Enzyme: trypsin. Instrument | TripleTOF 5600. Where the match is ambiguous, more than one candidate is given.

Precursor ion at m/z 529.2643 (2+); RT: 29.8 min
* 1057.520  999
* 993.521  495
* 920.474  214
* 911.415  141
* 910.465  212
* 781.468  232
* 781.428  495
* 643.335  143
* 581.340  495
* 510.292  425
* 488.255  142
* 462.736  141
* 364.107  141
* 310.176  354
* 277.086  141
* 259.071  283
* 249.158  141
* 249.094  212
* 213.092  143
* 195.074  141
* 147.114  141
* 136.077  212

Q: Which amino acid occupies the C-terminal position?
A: Lysine, K.

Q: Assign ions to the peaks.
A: imm Y 136.077; y1 147.114; a2 249.094; b2-H2O 259.071; b2 277.086; y2 310.176; y4 510.292; y5 581.340; b8 911.415; precursor 1057.520

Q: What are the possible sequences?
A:
1. M[+15.9949]ESLASLYK (confidence 99%)

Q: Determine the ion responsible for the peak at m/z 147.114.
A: The peak at m/z 147.114 is the ion y1, which here means the last residue (K), charge 1+.

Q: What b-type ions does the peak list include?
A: b2 and b8.

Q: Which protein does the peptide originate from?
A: Xaa-Pro dipeptidase (pepQ, Q8X8I1, Escherichia coli), residues 1 to 9.

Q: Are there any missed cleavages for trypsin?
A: Zero.